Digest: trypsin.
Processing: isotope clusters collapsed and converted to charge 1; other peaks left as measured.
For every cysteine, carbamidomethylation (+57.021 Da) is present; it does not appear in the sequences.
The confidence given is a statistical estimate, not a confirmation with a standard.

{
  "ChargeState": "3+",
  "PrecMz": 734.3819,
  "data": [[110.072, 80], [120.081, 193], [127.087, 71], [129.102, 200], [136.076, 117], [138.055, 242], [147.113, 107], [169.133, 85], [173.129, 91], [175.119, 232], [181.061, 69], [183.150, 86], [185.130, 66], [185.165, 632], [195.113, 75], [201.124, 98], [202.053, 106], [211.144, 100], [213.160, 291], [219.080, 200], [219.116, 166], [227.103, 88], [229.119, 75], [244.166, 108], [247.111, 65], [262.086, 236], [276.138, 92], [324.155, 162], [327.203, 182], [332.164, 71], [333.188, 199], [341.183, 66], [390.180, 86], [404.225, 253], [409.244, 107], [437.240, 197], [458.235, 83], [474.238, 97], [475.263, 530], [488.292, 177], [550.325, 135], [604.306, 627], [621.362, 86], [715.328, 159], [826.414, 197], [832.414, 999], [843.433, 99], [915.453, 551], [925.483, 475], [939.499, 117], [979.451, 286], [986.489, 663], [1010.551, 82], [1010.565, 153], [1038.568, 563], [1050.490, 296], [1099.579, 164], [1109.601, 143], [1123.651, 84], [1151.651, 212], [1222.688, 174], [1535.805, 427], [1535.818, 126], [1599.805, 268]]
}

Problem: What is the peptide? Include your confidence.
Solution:
- VLNM[+15.9949]KPPEILAM[+15.9949]VEEAAGTR, probability 99%

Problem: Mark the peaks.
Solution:
- y_1, 175.119
- internal-LA, 185.130
- a_2, 185.165
- internal-PP, 195.113
- internal-VE-CO, 201.124
- b_2, 213.160
- internal-AM[+15.9949], 219.080
- internal-M[+15.9949]V-CO, 219.116
- internal-PE, 227.103
- internal-VE, 229.119
- internal-M[+15.9949]V, 247.111
- internal-NM[+15.9949], 262.086
- internal-M[+15.9949]K, 276.138
- internal-PPE, 324.155
- b_3, 327.203
- internal-LAM[+15.9949], 332.164
- y_3, 333.188
- internal-NM[+15.9949]K, 390.180
- y_4, 404.225
- internal-PPEI, 437.240
- y_5-NH3, 458.235
- b_4, 474.238
- y_5, 475.263
- internal-PPEIL, 550.325
- y_6, 604.306
- internal-PPEILA, 621.362
- y_8, 832.414
- y_9-CH4SO, 915.453
- b_8, 925.483
- y_9, 979.451
- y_18-NH3++, 986.489
- a_9, 1010.565
- b_9, 1038.568
- y_10, 1050.490
- y_11-CH4SO, 1099.579
- a_10, 1123.651
- b_10, 1151.651
- b_11, 1222.688
- y_15-CH4SO, 1535.805
- y_15, 1599.805

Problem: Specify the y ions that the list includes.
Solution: y1, y3, y4, y5, y6, y8, y9, y10 and y15.

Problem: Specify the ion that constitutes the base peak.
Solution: At m/z 832.414: y_8, corresponding to the last 8 residues (VEEAAGTR), charge 1+.